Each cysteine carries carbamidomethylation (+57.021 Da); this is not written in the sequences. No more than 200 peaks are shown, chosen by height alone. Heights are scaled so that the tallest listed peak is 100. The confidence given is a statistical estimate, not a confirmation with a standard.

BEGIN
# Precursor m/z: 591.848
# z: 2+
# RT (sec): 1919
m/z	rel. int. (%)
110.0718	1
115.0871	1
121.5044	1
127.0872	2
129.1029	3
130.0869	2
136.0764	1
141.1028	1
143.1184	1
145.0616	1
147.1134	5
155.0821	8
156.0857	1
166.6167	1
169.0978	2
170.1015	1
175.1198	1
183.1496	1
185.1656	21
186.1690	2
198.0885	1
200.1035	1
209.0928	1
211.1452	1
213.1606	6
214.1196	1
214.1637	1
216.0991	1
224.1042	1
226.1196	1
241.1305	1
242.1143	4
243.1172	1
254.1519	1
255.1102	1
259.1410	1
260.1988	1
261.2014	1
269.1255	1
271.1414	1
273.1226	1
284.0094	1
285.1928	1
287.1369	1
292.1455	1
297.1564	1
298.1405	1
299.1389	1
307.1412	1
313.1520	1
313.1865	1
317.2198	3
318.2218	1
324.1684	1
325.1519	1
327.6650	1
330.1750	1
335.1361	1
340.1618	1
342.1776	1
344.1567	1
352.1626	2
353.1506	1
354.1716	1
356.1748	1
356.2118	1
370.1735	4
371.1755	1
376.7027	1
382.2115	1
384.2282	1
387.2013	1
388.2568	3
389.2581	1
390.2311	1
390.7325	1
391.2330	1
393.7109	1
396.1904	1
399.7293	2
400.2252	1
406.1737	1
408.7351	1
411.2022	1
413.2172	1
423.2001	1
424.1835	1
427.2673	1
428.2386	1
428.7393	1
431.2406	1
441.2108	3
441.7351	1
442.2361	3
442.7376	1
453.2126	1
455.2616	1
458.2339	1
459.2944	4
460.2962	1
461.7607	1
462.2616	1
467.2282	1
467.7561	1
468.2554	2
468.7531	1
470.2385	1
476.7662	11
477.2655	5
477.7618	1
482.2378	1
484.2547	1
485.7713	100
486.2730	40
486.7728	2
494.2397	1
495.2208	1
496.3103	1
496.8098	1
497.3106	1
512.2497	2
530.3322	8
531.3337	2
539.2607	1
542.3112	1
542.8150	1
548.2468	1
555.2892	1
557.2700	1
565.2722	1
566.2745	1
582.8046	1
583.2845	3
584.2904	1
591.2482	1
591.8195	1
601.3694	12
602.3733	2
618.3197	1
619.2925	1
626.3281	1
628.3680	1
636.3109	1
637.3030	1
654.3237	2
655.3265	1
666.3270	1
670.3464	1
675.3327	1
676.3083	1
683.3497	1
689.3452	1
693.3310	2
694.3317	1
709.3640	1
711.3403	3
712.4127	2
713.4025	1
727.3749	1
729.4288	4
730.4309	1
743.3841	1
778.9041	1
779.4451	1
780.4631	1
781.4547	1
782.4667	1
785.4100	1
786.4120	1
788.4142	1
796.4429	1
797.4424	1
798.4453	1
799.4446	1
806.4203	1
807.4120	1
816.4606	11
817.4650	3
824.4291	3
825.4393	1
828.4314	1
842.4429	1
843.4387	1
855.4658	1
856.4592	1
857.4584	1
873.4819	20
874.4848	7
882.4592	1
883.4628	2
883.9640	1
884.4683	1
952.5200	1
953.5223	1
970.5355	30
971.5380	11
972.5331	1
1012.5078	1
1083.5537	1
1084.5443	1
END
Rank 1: VIPGSQAAAAGLK
ID confidence: 99%
Mods: none | Formula: C52H91N15O16 | Matched intensity: 83% | Bonds covered: 12 of 12 | Protein match: Rhophilin-1 (RHPN1, Q8TCX5) | Observed mass: 1181.681 Da
Peak assignments: int PG-CO (127.0872), y1-H2O (129.1029), y1-NH3 (130.0869), int GS (145.0616), y1 (147.1134), int PG (155.0821), int PG isotope (156.0857), int IP-CO (183.1496), a2 (185.1656), a2 isotope (186.1690), int SQ-H2O (198.0885), int QA (200.1035), int IP (211.1452), b2 (213.1606), int AAA (214.1196), b2 isotope (214.1637), int SQ (216.0991), int PGS-H2O (224.1042), int PGS (242.1143), int PGS isotope (243.1172), int GSQ-H2O (255.1102), y2 (260.1988), y2 isotope (261.2014), int SQA-H2O (269.1255), int QAA (271.1414), int GSQ (273.1226), int SQA (287.1369), int AAGL (313.1865), y3 (317.2198), y3 isotope (318.2218), int QAAA (342.1776), int GSQA (344.1567), int PGSQ (370.1735), int PGSQ isotope (371.1755), y4 (388.2568), y4 isotope (389.2581), y9-H2O++ (399.7293), y9-NH3++ (400.2252), y9++ (408.7351), y10-H2O++ (428.2386), y10-H2O++ isotope (428.7393), int PGSQA (441.2108), y5 (459.2944), y5 isotope (460.2962), y11-H2O++ (476.7662), y11-H2O++ isotope (477.2655), y11++ (485.7713), y11++ isotope (486.2730), y11++ 2nd isotope (486.7728), int PGSQAA (512.2497), y6 (530.3322), y6 isotope (531.3337), y12++ (542.3112), y12++ isotope (542.8150), y7 (601.3694), y7 isotope (602.3733), y8 (729.4288), y8 isotope (730.4309), y9 (816.4606), y9 isotope (817.4650), y10-H2O (855.4658), y10-NH3 (856.4592), y10-NH3 isotope (857.4584), y10 (873.4819), y10 isotope (874.4848), y11-H2O (952.5200), y11-H2O isotope (953.5223), y11 (970.5355), y11 isotope (971.5380), y11 2nd isotope (972.5331)

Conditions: Sample from Homo sapiens. Fragmentation = HCD.